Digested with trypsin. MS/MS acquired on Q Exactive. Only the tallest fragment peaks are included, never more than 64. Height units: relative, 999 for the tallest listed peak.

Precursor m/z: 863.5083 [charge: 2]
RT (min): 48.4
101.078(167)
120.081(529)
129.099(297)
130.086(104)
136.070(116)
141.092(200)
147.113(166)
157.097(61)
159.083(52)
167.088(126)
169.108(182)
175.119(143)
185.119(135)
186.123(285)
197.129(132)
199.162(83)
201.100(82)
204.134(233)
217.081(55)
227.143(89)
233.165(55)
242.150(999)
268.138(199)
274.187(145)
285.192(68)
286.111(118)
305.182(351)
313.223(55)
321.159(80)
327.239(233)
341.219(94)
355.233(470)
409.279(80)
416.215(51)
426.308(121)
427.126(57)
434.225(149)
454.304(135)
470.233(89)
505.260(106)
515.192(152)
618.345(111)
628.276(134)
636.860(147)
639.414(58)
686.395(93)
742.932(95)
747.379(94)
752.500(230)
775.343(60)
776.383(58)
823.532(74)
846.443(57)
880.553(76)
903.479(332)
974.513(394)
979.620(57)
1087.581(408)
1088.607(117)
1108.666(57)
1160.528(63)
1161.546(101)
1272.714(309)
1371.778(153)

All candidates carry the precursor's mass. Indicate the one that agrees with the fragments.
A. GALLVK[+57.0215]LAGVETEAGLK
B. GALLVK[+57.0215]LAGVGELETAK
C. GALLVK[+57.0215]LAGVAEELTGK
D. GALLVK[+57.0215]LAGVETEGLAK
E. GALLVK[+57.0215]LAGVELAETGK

The answer is E. Totals of matched b and y ions: 21 for A, 19 for B, 21 for C, 21 for D and 25 for E.

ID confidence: 90%
Peak identities: 130.086 [y1-NH3] | 147.113 [y1] | 157.097 [internal-GV] | 186.123 [y2-H2O] | 204.134 [y2] | 242.150 [b3] | 285.192 [internal-VK[+57.0215]] | 305.182 [y3] | 327.239 [a4] | 341.219 [internal-LAGV] | 355.233 [b4] | 416.215 [y4-H2O] | 426.308 [a5] | 434.225 [y4] | 454.304 [b5] | 505.260 [y5] | 618.345 [y6] | 636.860 [y12²⁺] | 639.414 [b6] | 686.395 [y13²⁺] | 742.932 [y14²⁺] | 747.379 [y7] | 752.500 [b7] | 823.532 [b8] | 846.443 [y8] | 880.553 [b9] | 903.479 [y9] | 974.513 [y10] | 979.620 [b10] | 1087.581 [y11] | 1108.666 [b11] | 1272.714 [y12] | 1371.778 [y13]